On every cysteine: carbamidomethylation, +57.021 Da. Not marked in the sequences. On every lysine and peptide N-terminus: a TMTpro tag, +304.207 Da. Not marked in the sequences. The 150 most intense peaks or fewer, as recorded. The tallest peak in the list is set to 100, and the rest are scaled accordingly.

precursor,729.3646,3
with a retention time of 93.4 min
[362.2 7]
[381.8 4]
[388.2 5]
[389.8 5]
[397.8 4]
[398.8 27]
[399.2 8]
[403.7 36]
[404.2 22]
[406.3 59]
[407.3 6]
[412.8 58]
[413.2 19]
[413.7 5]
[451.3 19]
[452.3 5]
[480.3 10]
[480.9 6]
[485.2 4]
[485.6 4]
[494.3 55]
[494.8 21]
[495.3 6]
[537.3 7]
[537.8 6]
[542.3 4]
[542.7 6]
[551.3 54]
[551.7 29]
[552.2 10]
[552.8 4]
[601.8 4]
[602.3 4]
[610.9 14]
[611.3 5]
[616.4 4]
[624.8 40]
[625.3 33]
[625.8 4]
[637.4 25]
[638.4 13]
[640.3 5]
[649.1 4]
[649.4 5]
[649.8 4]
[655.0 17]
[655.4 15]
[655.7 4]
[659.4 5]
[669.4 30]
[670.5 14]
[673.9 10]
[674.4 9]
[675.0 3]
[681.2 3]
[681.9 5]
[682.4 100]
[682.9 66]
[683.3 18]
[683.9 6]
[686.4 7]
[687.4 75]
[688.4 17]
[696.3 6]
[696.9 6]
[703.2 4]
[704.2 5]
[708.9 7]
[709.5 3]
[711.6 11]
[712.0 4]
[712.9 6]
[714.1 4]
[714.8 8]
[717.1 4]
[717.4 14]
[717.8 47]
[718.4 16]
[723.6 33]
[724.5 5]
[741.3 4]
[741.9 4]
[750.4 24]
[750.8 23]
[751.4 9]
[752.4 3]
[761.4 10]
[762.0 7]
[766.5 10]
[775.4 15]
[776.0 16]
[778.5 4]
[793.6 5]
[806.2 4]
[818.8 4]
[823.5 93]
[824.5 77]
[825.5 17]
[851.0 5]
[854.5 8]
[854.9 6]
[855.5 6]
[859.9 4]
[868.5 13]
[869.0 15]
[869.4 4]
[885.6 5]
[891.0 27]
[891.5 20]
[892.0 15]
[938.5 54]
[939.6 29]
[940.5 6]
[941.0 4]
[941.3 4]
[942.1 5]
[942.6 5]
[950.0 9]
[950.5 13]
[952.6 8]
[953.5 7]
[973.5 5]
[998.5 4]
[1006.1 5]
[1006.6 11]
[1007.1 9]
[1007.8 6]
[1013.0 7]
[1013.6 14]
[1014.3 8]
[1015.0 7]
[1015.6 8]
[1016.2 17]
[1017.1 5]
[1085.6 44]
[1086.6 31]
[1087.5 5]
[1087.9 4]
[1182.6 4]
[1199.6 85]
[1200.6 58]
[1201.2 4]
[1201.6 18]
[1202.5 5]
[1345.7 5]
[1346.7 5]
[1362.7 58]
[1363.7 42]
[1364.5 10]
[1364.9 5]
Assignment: TPPSHYNFDWWYLR (0.99)
Error: +0.6 ppm | Bond coverage: 11 of 13 | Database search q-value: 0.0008 | Neutral mass: 2185.072 Da | Stretches of unproven order: P2-S4
Ions assigned: 451.3: y3 | 637.4: y4 | 823.5: y5 | 938.5: y6 | 1085.6: y7 | 1199.6: y8 | 1362.7: y9 | 750.4: y10++ | 891.0: y13++ | 406.3: b1 | 687.4: b4 | 494.3: b6++ | 551.3: b7++ | 624.8: b8++ | 775.4: b10++ | 868.5: b11++ | 950.0: b12++ | 1006.6: b13++ | 669.4: b4-H2O | 766.5: b10-H2O++ | 723.6: parent-H2O+++ | 407.3: b1 M+1 | 452.3: y3 M+1 | 638.4: y4 M+1 | 670.5: b4-H2O M+1 | 688.4: b4 M+1 | 939.6: y6 M+1 | 1086.6: y7 M+1 | 1200.6: y8 M+1

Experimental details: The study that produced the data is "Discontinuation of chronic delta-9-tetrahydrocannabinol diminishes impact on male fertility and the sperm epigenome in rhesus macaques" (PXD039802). The analysed material came from Macaca mulatta. The sample: run type: fraction series; material: seminal fluid; mixed conditions: pre-THC, moderate THC, heavy THC and post-discontinuation samples plus pooled reference. The protease here was trypsin. Acquisition instrument: Orbitrap Fusion. The fragment scans are low resolution (about ±0.5 m/z).